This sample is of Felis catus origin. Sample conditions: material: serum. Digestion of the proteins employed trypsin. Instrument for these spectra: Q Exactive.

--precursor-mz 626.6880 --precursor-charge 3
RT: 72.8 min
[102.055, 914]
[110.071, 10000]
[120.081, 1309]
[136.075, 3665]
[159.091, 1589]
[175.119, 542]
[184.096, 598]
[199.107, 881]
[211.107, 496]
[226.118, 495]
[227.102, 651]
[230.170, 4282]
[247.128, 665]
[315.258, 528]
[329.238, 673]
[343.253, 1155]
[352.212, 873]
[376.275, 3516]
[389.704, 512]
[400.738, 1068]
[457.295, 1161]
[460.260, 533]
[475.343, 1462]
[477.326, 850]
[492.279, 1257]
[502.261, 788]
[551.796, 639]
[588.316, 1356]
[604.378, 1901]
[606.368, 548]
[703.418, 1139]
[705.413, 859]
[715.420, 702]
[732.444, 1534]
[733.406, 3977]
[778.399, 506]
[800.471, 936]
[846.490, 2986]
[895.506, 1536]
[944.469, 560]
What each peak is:
m/z 376.275: y1+ +K(+229.16)
m/z 475.343: y2+ +V
m/z 732.444: y4+ +QE
m/z 895.506: y5+ +Y
m/z 329.238: b1+ +(+229.16)-V
m/z 457.295: b2+ +Q
m/z 733.406: b4+ +FE
m/z 846.490: b5+ +L
m/z 492.279: b6++ +H
m/z 715.420: y4-NH3+
m/z 705.413: a4+
m/z 102.055: E immonium
m/z 110.071: H immonium
m/z 120.081: F immonium
m/z 136.075: Y immonium
m/z 230.170: tag ion
Call: (+229.16)-VQFELHYQEVK(+229.16)
Est. probability: 99%
Elemental formula: C82[13C]8H138N18[15N]2O23
Calculated mass: 1877.0453 Da
Intensity explained: 67%
Bond coverage: 8 of 10
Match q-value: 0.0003
Protein match: Inter-alpha-trypsin inhibitor heavy chain 2 (ITIH2, A0ABI7Y5K4)
Residues: 177-187
Measured neutral mass: 1877.042 Da